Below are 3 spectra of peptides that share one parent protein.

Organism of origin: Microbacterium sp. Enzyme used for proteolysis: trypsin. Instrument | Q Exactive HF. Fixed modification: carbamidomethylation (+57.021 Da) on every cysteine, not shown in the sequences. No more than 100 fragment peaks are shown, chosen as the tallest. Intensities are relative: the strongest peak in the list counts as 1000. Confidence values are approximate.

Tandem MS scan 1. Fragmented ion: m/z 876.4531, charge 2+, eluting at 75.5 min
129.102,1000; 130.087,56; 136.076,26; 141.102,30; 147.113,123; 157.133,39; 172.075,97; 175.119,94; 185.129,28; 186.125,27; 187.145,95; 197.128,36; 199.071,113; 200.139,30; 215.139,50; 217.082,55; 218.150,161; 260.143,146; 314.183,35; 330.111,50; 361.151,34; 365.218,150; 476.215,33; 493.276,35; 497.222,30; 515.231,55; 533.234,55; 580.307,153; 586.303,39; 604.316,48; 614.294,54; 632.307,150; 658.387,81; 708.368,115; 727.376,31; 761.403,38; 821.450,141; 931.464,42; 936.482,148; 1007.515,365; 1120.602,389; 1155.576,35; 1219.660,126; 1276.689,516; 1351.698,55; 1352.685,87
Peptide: ESMKGVLADIQSGAFAK
Posterior probability: 99%
Fragment assignments: [(129.10, "y1-H2O"), (130.09, "y1-NH3"), (147.11, "y1"), (157.13, "internal LA-CO"), (185.13, "internal LA"), (186.13, "internal KG"), (199.07, "b2-H2O"), (200.14, "y2-H2O"), (217.08, "b2"), (218.15, "y2"), (260.14, "internal MK"), (330.11, "b3-H2O"), (365.22, "y3"), (476.22, "b4"), (493.28, "y5"), (515.23, "b5-H2O"), (533.23, "b5"), (580.31, "y6"), (604.32, "a6"), (614.29, "b6-H2O"), (632.31, "b6"), (708.37, "y7"), (727.38, "b7-H2O"), (821.45, "y8"), (931.46, "b9"), (936.48, "y9"), (1007.52, "y10"), (1120.60, "y11"), (1155.58, "b11-NH3"), (1219.66, "y12"), (1276.69, "y13")]

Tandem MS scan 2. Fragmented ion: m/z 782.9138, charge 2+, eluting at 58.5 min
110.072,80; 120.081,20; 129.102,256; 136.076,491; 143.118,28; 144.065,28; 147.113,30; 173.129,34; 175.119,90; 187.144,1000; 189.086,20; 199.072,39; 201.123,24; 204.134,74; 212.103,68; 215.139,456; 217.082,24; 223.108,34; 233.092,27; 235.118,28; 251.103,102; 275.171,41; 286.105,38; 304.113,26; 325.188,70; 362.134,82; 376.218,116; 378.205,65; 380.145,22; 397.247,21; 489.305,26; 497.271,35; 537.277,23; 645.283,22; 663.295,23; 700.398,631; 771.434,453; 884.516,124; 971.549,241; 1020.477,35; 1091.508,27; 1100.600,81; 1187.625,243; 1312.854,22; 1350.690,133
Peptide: TIYSESIAPNLTAGK
Posterior probability: 99%
Fragment assignments: [(129.10, "y1-H2O"), (136.08, "imm. Y"), (147.11, "y1"), (173.13, "internal SI-CO"), (187.14, "a2"), (189.09, "internal SE-CO"), (199.07, "internal SE-H2O"), (201.12, "internal SI"), (204.13, "y2"), (212.10, "internal PN"), (215.14, "b2"), (217.08, "internal SE"), (223.11, "internal YS-CO"), (233.09, "internal YS-H2O"), (251.10, "internal YS"), (275.17, "y3"), (286.11, "internal SES-H2O"), (304.11, "internal SES"), (325.19, "internal PNL"), (362.13, "internal YSE-H2O"), (376.22, "y4"), (378.21, "b3"), (380.15, "internal YSE"), (489.31, "y5"), (497.27, "internal PNLTA"), (663.30, "b6-H2O"), (700.40, "y7"), (771.43, "y8"), (884.52, "y9"), (971.55, "y10"), (1100.60, "y11"), (1187.63, "y12"), (1350.69, "y13")]

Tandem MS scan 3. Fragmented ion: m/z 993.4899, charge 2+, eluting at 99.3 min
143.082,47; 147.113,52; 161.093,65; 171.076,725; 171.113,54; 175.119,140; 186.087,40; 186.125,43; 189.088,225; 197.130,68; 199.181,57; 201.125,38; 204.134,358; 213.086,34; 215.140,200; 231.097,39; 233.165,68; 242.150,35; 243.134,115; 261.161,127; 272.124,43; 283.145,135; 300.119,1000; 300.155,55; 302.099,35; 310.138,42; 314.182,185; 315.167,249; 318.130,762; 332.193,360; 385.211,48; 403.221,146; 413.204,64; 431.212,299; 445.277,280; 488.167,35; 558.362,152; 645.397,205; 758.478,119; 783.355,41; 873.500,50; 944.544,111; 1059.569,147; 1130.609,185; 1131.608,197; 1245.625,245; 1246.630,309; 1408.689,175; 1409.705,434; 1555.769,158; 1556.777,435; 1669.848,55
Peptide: STEIFYDADADLSLIQGK
Posterior probability: 99%
Fragment assignments: [(147.11, "y1"), (161.09, "a2"), (171.08, "b2-H2O"), (186.09, "internal QG"), (186.13, "y2-H2O"), (189.09, "b2"), (201.13, "internal LS"), (204.13, "y2"), (213.09, "internal TE-H2O"), (215.14, "internal EI-CO"), (231.10, "internal TE"), (233.17, "internal IF-CO"), (242.15, "internal IQ"), (243.13, "internal EI"), (261.16, "internal IF"), (300.12, "b3-H2O"), (300.16, "internal ADL"), (302.10, "internal DAD"), (314.18, "y3-H2O"), (315.17, "y3-NH3"), (318.13, "b3"), (332.19, "y3"), (403.22, "a4"), (413.20, "b4-H2O"), (431.21, "b4"), (445.28, "y4"), (558.36, "y5"), (645.40, "y6"), (758.48, "y7"), (873.50, "y8"), (944.54, "y9"), (1059.57, "y10"), (1130.61, "y11"), (1131.61, "y11 M+1"), (1245.63, "y12"), (1246.63, "y12 M+1"), (1408.69, "y13"), (1555.77, "y14")]

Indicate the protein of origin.
Ketol-acid reductoisomerase (ilvC, A0ACD4B1R5, Microbacterium maritypicum).

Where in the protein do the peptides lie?
STEIFYDADADLSLIQGK (2-19), TIYSESIAPNLTAGK (89-103), ESMKGVLADIQSGAFAK (274-290).

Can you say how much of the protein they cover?
That is 50 of 342 residues, so 15%.